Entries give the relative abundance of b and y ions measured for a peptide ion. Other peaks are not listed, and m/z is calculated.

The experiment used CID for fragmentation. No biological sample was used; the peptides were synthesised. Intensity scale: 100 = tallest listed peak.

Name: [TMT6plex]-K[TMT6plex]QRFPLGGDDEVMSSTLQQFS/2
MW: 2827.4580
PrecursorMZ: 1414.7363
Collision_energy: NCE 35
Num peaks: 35
509.2354 3 y4+
587.4281 16 b1+
622.3195 2 y5+
715.4867 10 b2+
786.9485 22 b10++
810.3992 3 y7+
851.4698 8 b11++
871.5878 17 b3+
897.4312 1 y8+
901.0041 9 b12++
966.5243 20 b13++
1010.0403 9 b14++
1018.6562 7 b4+
1028.4717 1 y9+
1053.5564 12 b15++
1104.0802 16 b16++
1115.7090 2 b5+
1121.5259 4 y20++
1160.6222 12 b17++
1224.6515 91 b18++
1228.7931 18 b6+
1285.8145 9 b7+
1288.6808 67 b19++
1342.8359 10 b8+
1362.2150 58 b20++
1371.6096 26 y12+
1457.8629 100 b9+
1486.6366 3 y13+
1572.8899 71 b10+
1600.6796 3 y15+
1701.9325 11 b11+
1801.0009 11 b12+
1810.8164 9 y17+
1932.0414 9 b13+
1957.8848 2 y18+

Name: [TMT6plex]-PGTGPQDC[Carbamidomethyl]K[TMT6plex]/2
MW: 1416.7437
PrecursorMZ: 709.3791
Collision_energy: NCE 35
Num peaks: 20
327.2230 2 b1+
376.2757 13 y1+
384.2444 7 b2+
438.7260 2 y5++
467.2367 5 y6++
485.2921 13 b3+
517.7606 4 y7++
536.3064 100 y2+
542.3136 14 b4+
546.2713 4 y8++
639.3663 3 b5+
651.3333 18 y3+
767.4249 7 b6+
779.3919 2 y4+
876.4446 16 y5+
882.4518 92 b7+
933.4661 25 y6+
1034.5138 6 y7+
1042.4825 6 b8+
1091.5353 7 y8+

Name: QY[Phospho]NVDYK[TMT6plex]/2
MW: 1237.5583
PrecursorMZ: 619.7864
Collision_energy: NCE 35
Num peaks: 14
372.0955 8 b2+
376.2757 63 y1+
377.2209 9 y4++
434.2423 1 y5++
486.1384 4 b3+
539.3391 66 y2+
555.7571 5 y6++
585.2068 19 b4+
654.3660 100 y3+
700.2338 12 b5+
753.4344 9 y4+
863.2971 10 b6+
867.4774 14 y5+
1110.5070 2 y6+

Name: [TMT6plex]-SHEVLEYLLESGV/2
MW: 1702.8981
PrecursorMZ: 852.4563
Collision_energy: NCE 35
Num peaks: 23
262.1397 2 y3+
391.1823 3 y4+
454.2611 2 b2+
462.7531 18 b6++
504.2664 4 y5+
544.2847 73 b7++
583.3038 3 b3+
600.8267 88 b8++
617.3505 4 y6+
657.3688 51 b9++
682.3721 9 b4+
721.8901 100 b10++
765.4061 41 b11++
780.4138 6 y7+
793.9168 12 b12++
795.4562 11 b5+
909.4564 2 y8+
924.4988 17 b6+
1022.5405 1 y9+
1087.5621 19 b7+
1200.6462 26 b8+
1313.7302 18 b9+
1442.7728 1 b10+